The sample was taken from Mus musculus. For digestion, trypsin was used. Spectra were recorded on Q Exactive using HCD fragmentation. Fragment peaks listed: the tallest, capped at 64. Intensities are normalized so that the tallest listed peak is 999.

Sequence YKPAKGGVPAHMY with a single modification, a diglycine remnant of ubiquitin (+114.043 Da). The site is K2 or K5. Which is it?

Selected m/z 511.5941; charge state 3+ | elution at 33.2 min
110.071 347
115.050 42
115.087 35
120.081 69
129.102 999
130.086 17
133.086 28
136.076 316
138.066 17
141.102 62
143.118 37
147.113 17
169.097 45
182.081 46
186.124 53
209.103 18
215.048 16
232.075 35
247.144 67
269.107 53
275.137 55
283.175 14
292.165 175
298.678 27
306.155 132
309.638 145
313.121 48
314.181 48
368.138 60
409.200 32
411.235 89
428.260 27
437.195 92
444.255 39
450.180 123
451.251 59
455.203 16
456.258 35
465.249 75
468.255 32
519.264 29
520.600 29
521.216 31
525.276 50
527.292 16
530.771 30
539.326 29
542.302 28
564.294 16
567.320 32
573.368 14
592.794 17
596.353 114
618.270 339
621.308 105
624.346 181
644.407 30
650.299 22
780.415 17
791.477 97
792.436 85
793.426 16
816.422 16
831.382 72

The ions b2 at 292.165 and y11++ at 621.308 fit K5 and not K2. The residue carrying it is K5: YKPAK(+114.04)GGVPAHMY.

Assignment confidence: secure, 99%
Assigned peaks: 182.081: y1, 313.121: y2, 450.180: y3, 521.216: y4, 618.270: y5, 309.638: y5++, 831.382: y8, 621.308: y11++, 292.165: b2, 542.302: b10++, 275.137: b2-NH3, 306.155: int PAH, 411.235: int PAK(+114.04), 437.195: int PAHM, 456.258: int K(+114.04)GGV, 468.255: int PAK(+114.04)G, 525.276: int PAK(+114.04)GG, 539.326: int KPAK(+114.04), 624.346: int PAK(+114.04)GGV, 110.071: immonium H, 136.076: immonium Y